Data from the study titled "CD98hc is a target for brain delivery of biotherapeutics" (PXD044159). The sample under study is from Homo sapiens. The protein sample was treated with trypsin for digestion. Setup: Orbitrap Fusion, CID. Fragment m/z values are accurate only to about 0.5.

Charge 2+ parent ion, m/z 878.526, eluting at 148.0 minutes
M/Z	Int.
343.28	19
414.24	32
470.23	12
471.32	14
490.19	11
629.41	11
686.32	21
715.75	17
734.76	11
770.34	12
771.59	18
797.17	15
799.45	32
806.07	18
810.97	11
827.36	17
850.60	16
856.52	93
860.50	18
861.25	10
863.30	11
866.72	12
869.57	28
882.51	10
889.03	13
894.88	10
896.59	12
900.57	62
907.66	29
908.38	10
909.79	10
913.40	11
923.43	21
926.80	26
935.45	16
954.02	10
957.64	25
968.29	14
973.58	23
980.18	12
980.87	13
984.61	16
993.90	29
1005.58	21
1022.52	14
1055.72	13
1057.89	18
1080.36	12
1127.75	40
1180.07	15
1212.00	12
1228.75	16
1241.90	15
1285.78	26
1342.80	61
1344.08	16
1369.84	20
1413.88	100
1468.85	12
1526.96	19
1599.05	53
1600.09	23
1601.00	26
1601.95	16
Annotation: b1 (343.28), b2 (414.24), b3 (471.32), b5 (629.41), b6 (686.32), b7 (799.45), y7 (856.52), parent-H2O++ (869.57), b8-H2O (882.51), b8 (900.57), y8 (957.64), y10 (1127.75), y11 (1228.75), b11 (1241.90), y12 (1285.78), y13 (1342.80), b12 (1369.84), y14 (1413.88), b13 (1468.85)
Likeliest peptide: (tmt)-IAGGTGITPMLQVIR
Posterior probability: 0.90
Intensity explained: 46% | Bond coverage: 11 of 14 | Species: Homo sapiens | Observed mass: 1755.037 Da | Order not shown by the fragments: P9-L11, I14-R15